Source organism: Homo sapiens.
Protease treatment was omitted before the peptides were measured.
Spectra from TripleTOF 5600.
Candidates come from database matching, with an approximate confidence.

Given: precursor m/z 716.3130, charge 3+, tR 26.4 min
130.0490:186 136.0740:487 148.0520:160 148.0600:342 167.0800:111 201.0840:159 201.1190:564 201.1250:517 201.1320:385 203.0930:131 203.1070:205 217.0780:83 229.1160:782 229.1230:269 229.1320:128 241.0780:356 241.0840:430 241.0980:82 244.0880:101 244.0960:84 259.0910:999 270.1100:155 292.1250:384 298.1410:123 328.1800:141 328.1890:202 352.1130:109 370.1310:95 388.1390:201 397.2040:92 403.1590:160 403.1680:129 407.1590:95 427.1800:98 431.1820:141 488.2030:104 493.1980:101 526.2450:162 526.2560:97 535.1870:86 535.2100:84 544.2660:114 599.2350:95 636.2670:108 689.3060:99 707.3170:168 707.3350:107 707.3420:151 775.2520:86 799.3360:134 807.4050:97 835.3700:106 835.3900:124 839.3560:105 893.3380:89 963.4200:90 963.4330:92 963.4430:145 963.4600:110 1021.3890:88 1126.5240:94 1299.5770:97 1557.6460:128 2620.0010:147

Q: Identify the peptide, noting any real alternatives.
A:
* DLVSEYQQYQDATAEEEE: 0.99

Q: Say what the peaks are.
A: y1 at 148.0600, y4 at 535.1870, y8 at 893.3380, y9 at 1021.3890, b2 at 229.1160, b3 at 328.1890, b5 at 544.2660, b6 at 707.3170, b7 at 835.3900, b8 at 963.4430, b9 at 1126.5240, y1-H2O at 130.0490, y2-H2O at 259.0910, y3-H2O at 388.1390, b4-H2O at 397.2040, b5-H2O at 526.2560, b6-H2O at 689.3060, a2 at 201.1250, int AE at 201.0840, int SE at 217.0780, int QD at 244.0960, int YQ at 292.1250, int YQD at 407.1590, int TAEE at 431.1820, int QYQD at 535.2100, Y immonium at 136.0740

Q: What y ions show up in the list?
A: y1, y4, y8 and y9.

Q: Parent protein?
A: Tubulin beta chain (TUBB, P07437), residues 417 to 434 (other genes whose proteins hold it: 2).